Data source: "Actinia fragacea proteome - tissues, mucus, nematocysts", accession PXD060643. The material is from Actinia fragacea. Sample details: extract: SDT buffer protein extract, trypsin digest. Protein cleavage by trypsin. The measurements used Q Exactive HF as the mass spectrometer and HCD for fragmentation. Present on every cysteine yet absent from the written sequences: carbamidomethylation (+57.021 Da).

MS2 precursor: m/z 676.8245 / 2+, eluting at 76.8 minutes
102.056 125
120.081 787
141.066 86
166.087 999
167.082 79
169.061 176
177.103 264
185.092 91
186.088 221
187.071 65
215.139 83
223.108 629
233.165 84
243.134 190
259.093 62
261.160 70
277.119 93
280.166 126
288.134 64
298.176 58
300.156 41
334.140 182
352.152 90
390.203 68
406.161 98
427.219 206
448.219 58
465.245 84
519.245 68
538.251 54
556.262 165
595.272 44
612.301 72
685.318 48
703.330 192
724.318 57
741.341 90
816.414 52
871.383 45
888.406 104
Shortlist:
  ANPSLEEFIEGF (0.99)
Formula: C62H89N13O21
Monoisotopic mass: 1351.6296 Da
Precursor error: +3.6 ppm
Share of listed intensity explained: 90%
Bonds covered: 7 of 11
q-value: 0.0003
Source protein: Myosin-2 essential light chain-like (LOC116297489, A0A6P8I212)
Residues: 77-88
Precursor neutral mass: 1351.634 Da
Cleavage: one end was not made by the enzyme
Peak assignments: y1 = 166.09, y2 = 223.11, y3 = 352.15, b2 = 186.09, b6 = 612.30, b7 = 741.34, b8 = 888.41, y3-H2O = 334.14, b2-NH3 = 169.06, b5-H2O = 465.25, b6-NH3 = 595.27, b7-NH3 = 724.32, b8-NH3 = 871.38, PS-H2O internal = 167.08, PS internal = 185.09, EG internal = 187.07, LE-CO internal = 215.14, FI-CO internal = 233.17, LE internal = 243.13, EE internal = 259.09, FI internal = 261.16, EF internal = 277.12, PSL-H2O internal = 280.17, PSL internal = 298.18, IEG internal = 300.16, EFI internal = 390.20, EEF internal = 406.16, PSLE internal = 427.22, LEEF internal = 519.25, PSLEE internal = 556.26, PSLEEF internal = 703.33, immonium E = 102.06, immonium F = 120.08